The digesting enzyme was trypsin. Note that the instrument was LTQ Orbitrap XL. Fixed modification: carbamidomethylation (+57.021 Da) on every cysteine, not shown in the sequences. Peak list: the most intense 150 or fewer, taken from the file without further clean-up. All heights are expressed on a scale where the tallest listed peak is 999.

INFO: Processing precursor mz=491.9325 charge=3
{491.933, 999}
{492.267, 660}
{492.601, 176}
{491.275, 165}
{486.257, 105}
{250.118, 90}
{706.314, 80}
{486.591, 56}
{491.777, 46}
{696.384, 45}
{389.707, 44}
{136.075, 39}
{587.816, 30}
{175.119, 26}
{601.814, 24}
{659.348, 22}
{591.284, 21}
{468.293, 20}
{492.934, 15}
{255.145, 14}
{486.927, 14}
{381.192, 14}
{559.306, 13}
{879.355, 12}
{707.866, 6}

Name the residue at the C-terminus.
R, that is, arginine.

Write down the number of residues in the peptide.
Residue count: 12.

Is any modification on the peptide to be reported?
No, there is none to report.

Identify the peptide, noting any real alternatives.
RAEHQRPMPVPR
Match probability: 99%

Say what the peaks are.
175.119 y1, 255.145 y2-17, 381.192 b6-17^2+, 389.707 b6^2+, 468.293 y4, 486.257 parent-17^3+, 486.591 parent-17^3+ 13C, 486.927 parent-17^3+ 13C2, 491.933 parent^3+, 492.267 parent^3+ 13C, 492.601 parent^3+ 13C2, 492.934 parent^3+ 13C3, 559.306 y9^2+, 601.814 b10^2+, 659.348 y11^2+, 696.384 y6

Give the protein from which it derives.
D-hydantoinase/dihydropyrimidinase (pydB, A0A140FWK2), residues 468 to 479.

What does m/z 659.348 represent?
The identity of the m/z 659.348 peak is y11^2+: the last 11 residues (AEHQRPMPVPR), charge 2+.

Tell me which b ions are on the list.
b6 and b10.